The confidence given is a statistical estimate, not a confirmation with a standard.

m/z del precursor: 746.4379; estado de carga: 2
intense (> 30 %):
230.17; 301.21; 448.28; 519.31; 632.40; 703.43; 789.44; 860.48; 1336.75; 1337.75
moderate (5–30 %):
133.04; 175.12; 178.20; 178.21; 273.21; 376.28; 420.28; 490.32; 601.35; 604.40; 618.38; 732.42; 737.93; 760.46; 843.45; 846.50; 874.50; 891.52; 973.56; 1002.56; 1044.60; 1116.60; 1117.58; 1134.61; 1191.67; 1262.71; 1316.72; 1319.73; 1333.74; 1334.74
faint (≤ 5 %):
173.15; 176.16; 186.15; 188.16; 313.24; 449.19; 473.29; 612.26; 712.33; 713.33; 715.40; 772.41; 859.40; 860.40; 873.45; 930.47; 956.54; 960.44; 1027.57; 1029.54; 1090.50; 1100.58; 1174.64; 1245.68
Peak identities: [(376.28, "y1 +K(tmt)"), (490.32, "y2 +N"), (618.38, "y3 +Q"), (732.42, "y4 +N"), (789.44, "y5 +G"), (860.48, "y6 +A"), (973.56, "y7 +L"), (1044.60, "y8 +A"), (1191.67, "y9 +F"), (301.21, "b1 +(tmt)-A"), (448.28, "b2 +F"), (519.31, "b3 +A"), (632.40, "b4 +L"), (703.43, "b5 +A"), (760.46, "b6 +G"), (874.50, "b7 +N"), (1002.56, "b8 +Q"), (1116.60, "b9 +N"), (473.29, "y2-NH3"), (601.35, "y3-NH3"), (715.40, "y4-NH3"), (772.41, "y5-NH3"), (843.45, "y6-NH3"), (956.54, "y7-NH3"), (1027.57, "y8-NH3"), (1174.64, "y9-NH3"), (273.21, "a1"), (420.28, "a2"), (604.40, "a4"), (846.50, "a7"), (737.93, "parent-NH3²⁺"), (230.17, "cleaved tag")]
Ranking:
  (tmt)-AFALAGNQNK(tmt) (99%)
Modified residues: a TMT 6/10/11-plex tag on the N-terminus and a TMT 6/10/11-plex tag on K10
Molecular formula: C61[13C]8H112N16[15N]2O18
Calculated monoisotopic mass: 1490.8611 Da
Error: +0.1 ppm
Share of listed intensity explained: 73%
Bond coverage: 9 of 9
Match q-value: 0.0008
Protein match: Murinoglobulin-1 (Mug1, P28665)
Position in protein: 1155-1164

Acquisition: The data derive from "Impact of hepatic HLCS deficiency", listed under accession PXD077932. The sample comes from Mus musculus. Sample details: run type: fraction series; material: liver; genotype: Hlcs floxed; time: 24 h fasted; tmt mix: eGFP-injected control and iCre-injected Hlcs liver knockout; fraction: 12. Proteins were cut into peptides with trypsin. MS instrument: Orbitrap Fusion Lumos | fragmentation: HCD.